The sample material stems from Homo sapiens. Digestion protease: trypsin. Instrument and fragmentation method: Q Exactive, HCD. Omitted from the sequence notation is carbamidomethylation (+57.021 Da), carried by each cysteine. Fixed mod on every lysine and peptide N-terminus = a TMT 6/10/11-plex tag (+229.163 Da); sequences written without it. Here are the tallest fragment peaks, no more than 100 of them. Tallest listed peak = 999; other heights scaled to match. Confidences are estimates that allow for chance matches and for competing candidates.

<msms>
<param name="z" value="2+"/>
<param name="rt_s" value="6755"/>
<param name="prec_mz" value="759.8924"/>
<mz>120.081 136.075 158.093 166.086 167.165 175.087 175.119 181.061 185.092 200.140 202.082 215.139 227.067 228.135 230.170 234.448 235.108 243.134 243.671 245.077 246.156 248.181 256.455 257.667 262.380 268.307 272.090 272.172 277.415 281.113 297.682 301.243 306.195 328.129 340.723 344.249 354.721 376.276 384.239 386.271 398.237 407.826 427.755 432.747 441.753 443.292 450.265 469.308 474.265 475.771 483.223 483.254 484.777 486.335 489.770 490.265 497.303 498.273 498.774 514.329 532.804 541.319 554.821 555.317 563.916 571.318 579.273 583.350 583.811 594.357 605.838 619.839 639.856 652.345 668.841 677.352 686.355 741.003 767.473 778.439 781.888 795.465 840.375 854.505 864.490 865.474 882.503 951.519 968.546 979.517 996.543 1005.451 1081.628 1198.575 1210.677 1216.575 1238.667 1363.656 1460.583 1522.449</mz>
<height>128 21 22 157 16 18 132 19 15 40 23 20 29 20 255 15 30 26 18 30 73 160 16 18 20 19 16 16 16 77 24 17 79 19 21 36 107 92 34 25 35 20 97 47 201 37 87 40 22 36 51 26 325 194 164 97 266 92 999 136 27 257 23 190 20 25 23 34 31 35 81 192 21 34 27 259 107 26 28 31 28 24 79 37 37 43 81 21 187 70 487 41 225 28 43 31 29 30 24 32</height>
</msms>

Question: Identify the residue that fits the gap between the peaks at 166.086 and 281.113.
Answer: Delta = 115.027; match: aspartate (D) (residue mass 115.027).

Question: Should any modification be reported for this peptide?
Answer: Negative.

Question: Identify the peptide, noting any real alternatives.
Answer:
  RGAPPSSNIEDF	0.99

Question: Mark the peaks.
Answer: 166.086 -> y_1, 281.113 -> y_2, 1005.451 -> y_9, 386.271 -> b_1, 443.292 -> b_2, 514.329 -> b_3, 795.465 -> b_6, 398.237 -> b_6++, 882.503 -> b_7, 441.753 -> b_7++, 996.543 -> b_8, 498.774 -> b_8++, 555.317 -> b_9++, 1238.667 -> b_10, 619.839 -> b_10++, 677.352 -> b_11++, 497.303 -> b_3-NH3, 594.357 -> b_4-NH3, 778.439 -> b_6-NH3, 864.490 -> b_7-H2O, 865.474 -> b_7-NH3, 432.747 -> b_7-H2O++, 979.517 -> b_8-NH3, 489.770 -> b_8-H2O++, 490.265 -> b_8-NH3++, 668.841 -> b_11-NH3++, 486.335 -> a_3, 767.473 -> a_6, 854.505 -> a_7, 968.546 -> a_8, 1210.677 -> a_10, 185.092 -> int. PS, 200.140 -> int. NI-CO, 202.082 -> int. SN, 215.139 -> int. IE-CO, 227.067 -> int. ED-H2O, 228.135 -> int. NI, 243.134 -> int. IE, 245.077 -> int. ED, 483.223 -> int. PPSSN, 120.081 -> immonium F, 230.170 -> intact tag